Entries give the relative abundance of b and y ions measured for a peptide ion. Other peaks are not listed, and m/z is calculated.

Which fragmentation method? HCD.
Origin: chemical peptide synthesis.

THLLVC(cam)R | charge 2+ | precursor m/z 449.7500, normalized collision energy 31
175.119	10	y(1)
239.114	63	b(2)
335.150	4	y(2)
352.198	18	b(3)
399.226	30	y(6)²⁺
434.218	12	y(3)
465.282	2	b(4)
547.302	51	y(4)
660.386	100	y(5)

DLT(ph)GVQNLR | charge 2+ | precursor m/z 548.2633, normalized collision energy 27
175.119	11	y(1)
229.118	30	b(2)
288.203	7	y(2)
315.190	2	y(5)²⁺
402.246	26	y(3)
410.132	21	b(3)
467.154	5	b(4)
530.305	100	y(4)
566.222	7	b(5)
629.373	24	y(5)
686.394	69	y(6)
867.408	31	y(7)

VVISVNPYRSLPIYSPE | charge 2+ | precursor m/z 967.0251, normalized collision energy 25
148.060	2	y(1)
199.144	8	b(2)
245.113	100	y(2)
312.228	3	b(3)
332.145	34	y(3)
399.260	4	b(4)
495.209	6	y(4)
498.329	2	b(5)
558.314	1	b(10)²⁺
612.372	4	b(6)
614.856	3	b(11)²⁺
663.382	7	b(12)²⁺
705.345	25	y(6)
719.924	3	b(13)²⁺
801.456	2	b(14)²⁺
844.972	3	b(15)²⁺
1028.589	2	b(9)
1115.621	2	b(10)
1228.705	38	b(11)
1321.679	9	y(11)
1435.722	8	y(12)
1438.842	15	b(13)
1534.790	1	y(13)
1601.905	13	b(14)
1621.822	2	y(14)
1688.937	21	b(15)

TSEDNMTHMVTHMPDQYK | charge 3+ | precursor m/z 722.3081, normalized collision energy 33
147.113	26	y(1)
189.087	34	b(2)
310.176	14	y(2)
391.181	3	y(6)²⁺
433.157	2	b(4)
438.235	15	y(3)
459.711	8	y(7)²⁺
510.234	3	y(8)²⁺
553.262	10	y(4)
625.289	9	y(10)²⁺
650.314	100	y(5)
693.818	14	y(11)²⁺
744.342	16	y(12)²⁺
781.355	36	y(6)
809.862	9	y(13)²⁺
866.884	11	y(14)²⁺
918.414	13	y(7)
924.397	24	y(15)²⁺
988.919	20	y(16)²⁺
1019.461	21	y(8)
1032.435	18	y(17)²⁺
1118.530	10	y(9)
1146.455	4	b(10)
1249.570	14	y(10)

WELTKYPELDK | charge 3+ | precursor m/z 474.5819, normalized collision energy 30
147.113	19	y(1)
262.140	15	y(2)
301.163	35	y(5)²⁺
316.129	13	b(2)
375.224	21	y(3)
382.695	7	y(6)²⁺
411.213	2	b(6)²⁺
446.742	14	y(7)²⁺
497.266	18	y(8)²⁺
504.266	10	y(4)
553.808	20	y(9)²⁺
601.319	100	y(5)
618.330	27	y(10)²⁺
764.383	42	y(6)
892.477	13	y(7)
993.525	10	y(8)

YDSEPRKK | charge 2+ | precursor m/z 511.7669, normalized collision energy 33
147.113	15	y(1)
264.684	4	y(4)²⁺
275.208	2	y(2)
279.098	40	b(2)
366.130	9	b(3)
372.722	38	y(6)²⁺
430.235	27	y(7)²⁺
495.172	3	b(4)
528.362	100	y(4)
657.404	10	y(5)
744.436	92	y(6)
859.463	65	y(7)
876.421	8	b(7)